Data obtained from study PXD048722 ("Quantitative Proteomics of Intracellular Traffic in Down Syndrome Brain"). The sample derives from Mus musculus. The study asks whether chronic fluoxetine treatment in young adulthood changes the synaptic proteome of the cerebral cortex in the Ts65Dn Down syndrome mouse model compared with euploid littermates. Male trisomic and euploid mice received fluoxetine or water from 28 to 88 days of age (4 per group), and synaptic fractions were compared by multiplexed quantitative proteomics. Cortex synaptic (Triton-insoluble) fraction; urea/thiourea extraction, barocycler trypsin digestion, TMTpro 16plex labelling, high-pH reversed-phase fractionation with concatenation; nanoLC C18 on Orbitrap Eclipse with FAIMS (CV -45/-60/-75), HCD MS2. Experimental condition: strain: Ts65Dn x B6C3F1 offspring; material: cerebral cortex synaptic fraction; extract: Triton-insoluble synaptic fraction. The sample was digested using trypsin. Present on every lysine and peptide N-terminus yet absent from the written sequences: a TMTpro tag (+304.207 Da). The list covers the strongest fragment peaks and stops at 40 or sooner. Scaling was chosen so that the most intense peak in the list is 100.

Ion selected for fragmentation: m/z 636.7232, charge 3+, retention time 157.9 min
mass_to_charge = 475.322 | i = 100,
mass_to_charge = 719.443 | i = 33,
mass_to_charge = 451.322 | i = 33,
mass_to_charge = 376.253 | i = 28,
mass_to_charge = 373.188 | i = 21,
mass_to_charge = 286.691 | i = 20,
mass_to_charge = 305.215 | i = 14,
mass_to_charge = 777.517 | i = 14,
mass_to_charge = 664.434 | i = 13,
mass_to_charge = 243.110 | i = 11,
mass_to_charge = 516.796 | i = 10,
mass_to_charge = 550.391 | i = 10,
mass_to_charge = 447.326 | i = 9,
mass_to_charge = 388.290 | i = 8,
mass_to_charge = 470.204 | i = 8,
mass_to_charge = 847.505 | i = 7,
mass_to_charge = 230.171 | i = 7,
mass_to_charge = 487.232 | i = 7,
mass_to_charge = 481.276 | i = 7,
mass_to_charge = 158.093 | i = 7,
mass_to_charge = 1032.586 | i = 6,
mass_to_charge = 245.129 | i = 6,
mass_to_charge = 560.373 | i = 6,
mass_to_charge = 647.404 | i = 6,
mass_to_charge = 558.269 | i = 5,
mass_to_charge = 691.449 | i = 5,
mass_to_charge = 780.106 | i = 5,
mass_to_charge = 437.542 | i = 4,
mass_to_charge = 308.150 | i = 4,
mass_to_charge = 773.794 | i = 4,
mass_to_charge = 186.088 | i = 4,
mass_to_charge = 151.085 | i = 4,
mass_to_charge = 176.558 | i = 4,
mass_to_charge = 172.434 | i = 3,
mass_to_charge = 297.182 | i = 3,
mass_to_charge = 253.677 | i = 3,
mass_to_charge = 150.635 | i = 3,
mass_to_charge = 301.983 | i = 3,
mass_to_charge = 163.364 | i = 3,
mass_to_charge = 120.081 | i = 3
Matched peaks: 451.322 = y1 +K, 550.391 = y2 +V, 664.434 = y3 +N, 777.517 = y4 +L, 376.253 = b1 +A, 475.322 = b2 +V, 719.443 = b4 +PF, 847.505 = b5 +Q, 1032.586 = b7 +NA, 647.404 = y3-17, 447.326 = a2, 691.449 = a4, 158.093 = int. NA-28, 186.088 = int. NA, 243.110 = int. QN, 245.129 = int. PF, 373.188 = int. PFQ, 487.232 = int. PFQN, 558.269 = int. PFQNA, 120.081 = imm F, 305.215 = whole tag
Best candidate: AVPFQNAVLNVK
Assignment confidence: 0.99
Also possible: none close
PTMs: only the fixed ones; Chemical formula: C76[13C]14H148N18[15N]4O22; Mass error: -0.6 ppm; Bonds covered: 9 of 11; Protein match: ADP-ribosylation factor-like protein 15 (Arl15, Q8BGR6); Stretches of unproven order: P3-F4, N6-A7